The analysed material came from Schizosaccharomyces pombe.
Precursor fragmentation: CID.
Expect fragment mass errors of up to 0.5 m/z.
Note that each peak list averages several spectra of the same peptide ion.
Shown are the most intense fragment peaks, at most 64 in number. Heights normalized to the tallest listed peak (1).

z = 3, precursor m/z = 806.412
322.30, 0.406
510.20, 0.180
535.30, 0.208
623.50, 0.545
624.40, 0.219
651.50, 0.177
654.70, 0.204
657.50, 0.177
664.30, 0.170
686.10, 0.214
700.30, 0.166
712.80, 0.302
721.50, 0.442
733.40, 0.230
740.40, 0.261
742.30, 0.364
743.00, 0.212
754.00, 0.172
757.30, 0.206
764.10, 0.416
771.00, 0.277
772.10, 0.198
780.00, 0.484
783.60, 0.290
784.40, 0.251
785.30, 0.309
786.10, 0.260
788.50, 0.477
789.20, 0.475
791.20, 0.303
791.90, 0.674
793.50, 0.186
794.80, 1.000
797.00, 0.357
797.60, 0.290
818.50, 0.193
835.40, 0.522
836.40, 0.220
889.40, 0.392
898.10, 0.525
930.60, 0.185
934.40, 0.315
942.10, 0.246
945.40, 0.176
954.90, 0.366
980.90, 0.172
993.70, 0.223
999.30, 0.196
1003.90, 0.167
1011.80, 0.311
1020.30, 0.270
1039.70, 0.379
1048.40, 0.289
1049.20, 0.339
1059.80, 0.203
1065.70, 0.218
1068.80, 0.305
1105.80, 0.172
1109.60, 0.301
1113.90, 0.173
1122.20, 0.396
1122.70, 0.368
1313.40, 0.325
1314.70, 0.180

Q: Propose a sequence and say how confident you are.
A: Q[Gln->pyro-Glu]AVNNLQSTVAGFGLVNGENVFR (near certain)

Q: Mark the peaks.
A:
ion	m/z
y2	322.30
b5	510.20
y4	535.30
b6	623.50
b6 isotope	624.40
y12(2+)	654.70
b13(2+)	657.50
y5	664.30
b14(2+)	686.10
y6	721.50
b7-H2O or b15-H2O(2+)	733.40
b15(2+)	742.30
b16(2+)	791.90
y7-NH3	818.50
y7	835.40
y7 isotope	836.40
y17(2+)	898.10
y8	934.40
b19(2+)	942.10
y18(2+)	954.90
b20(2+)	999.30
y19(2+)	1011.80
b21-H2O(2+)	1039.70
y20-H2O(2+)	1059.80
y20(2+)	1068.80
b11	1109.60
b22(2+)	1122.20

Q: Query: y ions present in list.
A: y2, y4, y5, y6, y7, y8, y12, y17, y18, y19 and y20.

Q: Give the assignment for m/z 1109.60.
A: Identity of m/z 1109.60: b11 - the first 11 residues (QAVNNLQSTVA), charge 1+.